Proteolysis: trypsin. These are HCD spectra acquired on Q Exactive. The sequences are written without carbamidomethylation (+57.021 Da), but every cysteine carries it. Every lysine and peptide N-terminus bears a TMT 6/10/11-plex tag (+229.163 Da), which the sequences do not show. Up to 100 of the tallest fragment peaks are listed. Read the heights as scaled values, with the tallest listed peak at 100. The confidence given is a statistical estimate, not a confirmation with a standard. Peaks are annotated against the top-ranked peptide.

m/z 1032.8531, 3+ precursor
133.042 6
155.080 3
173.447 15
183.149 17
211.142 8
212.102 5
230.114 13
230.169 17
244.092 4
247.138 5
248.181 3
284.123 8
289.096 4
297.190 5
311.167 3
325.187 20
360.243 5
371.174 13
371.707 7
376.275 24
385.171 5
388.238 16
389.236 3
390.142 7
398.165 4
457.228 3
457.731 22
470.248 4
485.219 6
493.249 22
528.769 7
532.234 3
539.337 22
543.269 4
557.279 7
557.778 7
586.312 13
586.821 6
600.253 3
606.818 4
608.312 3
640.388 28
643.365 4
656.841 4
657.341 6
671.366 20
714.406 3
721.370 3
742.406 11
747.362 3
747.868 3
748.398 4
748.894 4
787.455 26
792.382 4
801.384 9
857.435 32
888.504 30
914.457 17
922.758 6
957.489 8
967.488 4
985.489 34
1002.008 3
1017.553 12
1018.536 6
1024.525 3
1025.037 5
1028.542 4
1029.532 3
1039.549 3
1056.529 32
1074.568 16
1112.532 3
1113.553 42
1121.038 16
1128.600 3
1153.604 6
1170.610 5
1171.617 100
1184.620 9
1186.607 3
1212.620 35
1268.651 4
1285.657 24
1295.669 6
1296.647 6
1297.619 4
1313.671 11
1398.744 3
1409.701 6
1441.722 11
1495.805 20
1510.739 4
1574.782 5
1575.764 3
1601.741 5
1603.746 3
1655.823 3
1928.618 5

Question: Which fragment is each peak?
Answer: 376.28 y1 +K, 539.34 y2 +Y, 640.39 y3 +T, 787.46 y4 +F, 888.50 y5 +T, 1017.55 y6 +E, 1074.57 y7 +G, 1171.62 y8 +P, 586.31 y8 2+, 1285.66 y9 +N, 1398.74 y10 +I, 1495.81 y11 +P, 748.40 y11 2+, 1655.82 y12 +C, 388.24 b2 +GT, 671.37 b4 +PW, 742.41 b5 +A, 857.44 b6 +D, 914.46 b7 +G, 985.49 b8 +A, 1056.53 b9 +A, 1113.55 b10 +G, 1212.62 b11 +V, 1313.67 b12 +T, 1441.72 b13 +Q, 1601.74 b14 +C, 1153.60 y8-H2O, 1268.65 y9-NH3, 1297.62 y22-H2O 2+, 967.49 b8-H2O, 1295.67 b12-H2O, 360.24 a2, 1184.62 a11, 155.08 int. PG, 183.15 int. PI-CO, 211.14 int. PI, 212.10 int. NP, 230.11 int. TQ, 244.09 int. ADG, 284.12 int. PGE, 289.10 int. QC, 325.19 int. PIN, 371.17 int. CPI, 385.17 int. PGET, 390.14 int. TQC, 398.17 int. NPGE, 485.22 int. CPIN, 133.04 C(cam) immonium, 230.17 intact tag, 748.89 y11 2+ isotope

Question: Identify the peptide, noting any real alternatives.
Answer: GTPWADGAAGVTQCPINPGETFTYK (99%)

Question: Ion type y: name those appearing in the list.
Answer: y1, y2, y3, y4, y5, y6, y7, y8, y9, y10, y11 and y12.

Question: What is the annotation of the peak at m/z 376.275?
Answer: m/z 376.275: y1, the last residue (K), charge 1+.

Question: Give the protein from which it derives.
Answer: L-ascorbate oxidase (AAO, Q8LPL3), residues 88 to 112; the same sequence is also encoded elsewhere (other genes: 2).

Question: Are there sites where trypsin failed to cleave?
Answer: Missed sites: 0.